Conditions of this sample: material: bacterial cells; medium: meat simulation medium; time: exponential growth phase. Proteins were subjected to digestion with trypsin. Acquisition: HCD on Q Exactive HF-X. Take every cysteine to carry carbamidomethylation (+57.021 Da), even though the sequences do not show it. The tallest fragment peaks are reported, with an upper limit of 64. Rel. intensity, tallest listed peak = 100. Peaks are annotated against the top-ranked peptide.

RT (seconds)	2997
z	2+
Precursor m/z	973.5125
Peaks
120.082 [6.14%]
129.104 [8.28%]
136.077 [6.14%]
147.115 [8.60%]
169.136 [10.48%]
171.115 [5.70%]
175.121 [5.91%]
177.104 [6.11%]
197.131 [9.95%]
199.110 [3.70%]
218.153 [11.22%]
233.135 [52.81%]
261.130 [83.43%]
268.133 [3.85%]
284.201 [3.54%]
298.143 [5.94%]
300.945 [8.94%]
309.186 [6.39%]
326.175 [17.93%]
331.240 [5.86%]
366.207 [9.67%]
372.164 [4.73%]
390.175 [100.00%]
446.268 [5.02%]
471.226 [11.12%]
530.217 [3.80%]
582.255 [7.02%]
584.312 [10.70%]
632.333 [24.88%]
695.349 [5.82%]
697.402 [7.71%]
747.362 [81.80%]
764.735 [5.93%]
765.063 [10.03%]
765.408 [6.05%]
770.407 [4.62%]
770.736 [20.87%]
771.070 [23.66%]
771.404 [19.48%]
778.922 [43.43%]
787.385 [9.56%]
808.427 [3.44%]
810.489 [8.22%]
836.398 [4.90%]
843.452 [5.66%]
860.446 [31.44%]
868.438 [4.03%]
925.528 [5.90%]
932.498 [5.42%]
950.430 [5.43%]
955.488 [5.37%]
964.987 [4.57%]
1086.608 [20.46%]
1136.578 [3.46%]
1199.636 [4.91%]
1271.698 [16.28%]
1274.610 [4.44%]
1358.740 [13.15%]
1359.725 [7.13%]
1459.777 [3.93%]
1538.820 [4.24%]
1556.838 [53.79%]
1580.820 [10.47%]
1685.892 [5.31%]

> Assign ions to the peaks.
{"147.115": "y1 +K", "218.153": "y2 +A", "331.240": "y3 +I", "446.268": "y4 +D", "632.333": "y6 +GE", "747.362": "y7 +N[+0.9840]", "860.446": "y8 +I", "1271.698": "y12", "1358.740": "y13 +S", "1459.777": "y14 +T", "1556.838": "y15 +P", "778.922": "y15++", "1685.892": "y16 +E", "843.452": "y16++", "261.130": "b2 +M[+15.9949]I", "390.175": "b3 +E", "129.104": "y1-H2O", "1538.820": "y15-H2O", "770.407": "y15-NH3++", "197.131": "b2-CH4SO", "326.175": "b3-CH4SO", "372.164": "b3-H2O", "233.135": "a2", "964.987": "parent-NH3++", "171.115": "int(PT-CO)", "199.110": "int(PT)", "471.226": "int(PTSGQ)", "584.312": "int(PTSGQI)"}

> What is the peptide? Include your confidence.
M[+15.9949]IEPTSGQILIN[+0.9840]GEDIAK
Assignment confidence: confident